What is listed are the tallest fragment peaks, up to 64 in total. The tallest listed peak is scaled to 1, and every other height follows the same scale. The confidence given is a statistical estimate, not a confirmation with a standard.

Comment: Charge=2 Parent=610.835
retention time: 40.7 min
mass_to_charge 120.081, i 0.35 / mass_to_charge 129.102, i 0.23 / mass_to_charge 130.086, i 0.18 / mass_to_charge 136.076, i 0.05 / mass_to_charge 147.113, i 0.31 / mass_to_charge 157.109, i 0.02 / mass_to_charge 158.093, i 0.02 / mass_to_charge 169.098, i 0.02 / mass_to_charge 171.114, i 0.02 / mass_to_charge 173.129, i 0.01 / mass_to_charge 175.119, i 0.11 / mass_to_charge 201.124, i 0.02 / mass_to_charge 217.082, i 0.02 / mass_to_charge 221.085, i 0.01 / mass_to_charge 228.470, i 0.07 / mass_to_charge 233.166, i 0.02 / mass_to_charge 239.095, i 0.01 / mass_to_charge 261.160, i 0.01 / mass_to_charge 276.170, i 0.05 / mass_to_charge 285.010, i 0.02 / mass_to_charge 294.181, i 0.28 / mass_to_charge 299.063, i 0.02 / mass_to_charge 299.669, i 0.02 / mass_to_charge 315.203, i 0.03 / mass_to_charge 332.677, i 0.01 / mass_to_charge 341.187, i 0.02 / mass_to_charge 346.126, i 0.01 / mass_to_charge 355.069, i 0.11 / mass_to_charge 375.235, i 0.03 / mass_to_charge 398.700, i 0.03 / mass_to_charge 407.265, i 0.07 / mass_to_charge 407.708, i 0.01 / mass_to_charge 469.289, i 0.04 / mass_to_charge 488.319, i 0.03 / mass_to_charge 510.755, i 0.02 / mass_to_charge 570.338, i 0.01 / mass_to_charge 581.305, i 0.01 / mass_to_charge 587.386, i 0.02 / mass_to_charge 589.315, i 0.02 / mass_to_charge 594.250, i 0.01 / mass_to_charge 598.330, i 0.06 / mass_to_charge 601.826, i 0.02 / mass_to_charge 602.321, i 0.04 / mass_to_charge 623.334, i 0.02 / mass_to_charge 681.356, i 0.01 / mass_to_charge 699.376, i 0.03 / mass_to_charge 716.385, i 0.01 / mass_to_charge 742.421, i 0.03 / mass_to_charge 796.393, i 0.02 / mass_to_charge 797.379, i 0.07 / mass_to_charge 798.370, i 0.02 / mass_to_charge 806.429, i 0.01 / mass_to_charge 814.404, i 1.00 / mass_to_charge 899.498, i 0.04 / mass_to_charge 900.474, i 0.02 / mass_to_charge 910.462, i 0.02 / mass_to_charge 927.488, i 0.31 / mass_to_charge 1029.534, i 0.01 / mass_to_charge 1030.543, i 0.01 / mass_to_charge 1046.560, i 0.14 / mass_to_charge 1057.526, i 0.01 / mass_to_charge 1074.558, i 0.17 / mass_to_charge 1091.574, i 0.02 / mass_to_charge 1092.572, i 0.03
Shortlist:
1. RLAQETDIFK 99%
Molecular formula: C54H89N15O17 | Calculated mass: 1219.6561 Da | Explained intensity: 81% | Bond coverage: 6 of 9 | Measured neutral mass: 1219.655 Da
Explained peaks: y1+ +K (147.113), y2+ +F (294.181), y3+ +I (407.265), y5+ +TD (623.334), b4+ (469.289), b5+ +E (598.330), b5++ (299.669), b6+ +T (699.376), b7+ +D (814.404), b7++ (407.708), b8+ +I (927.488), b9+ +F (1074.558), y1-H2O+ (129.102), y1-NH3+ (130.086), y2-H2O+ (276.170), y9-H2O+ (1046.560), b5-NH3+ (581.305), b6-H2O++ (341.187), b7-H2O+ (796.393), b7-NH3+ (797.379), b7-H2O++ (398.700), b8-NH3+ (910.462), b9-NH3+ (1057.526), a5+ (570.338), a8+ (899.498), p-H2O++ (601.826), p-NH3++ (602.321), int TD (217.082), int IF-CO (233.166), int IF (261.160), int ETD (346.126), imm(F) (120.081)

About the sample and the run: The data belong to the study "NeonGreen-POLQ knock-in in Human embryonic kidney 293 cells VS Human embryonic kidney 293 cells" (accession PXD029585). Derived from Homo sapiens. Sample conditions: strain: HEK-293T; material: nuclear extract; extract: mNeonGreen-Trap immunoprecipitation. The protease here was trypsin. Acquired on Orbitrap Exploris 480 with HCD.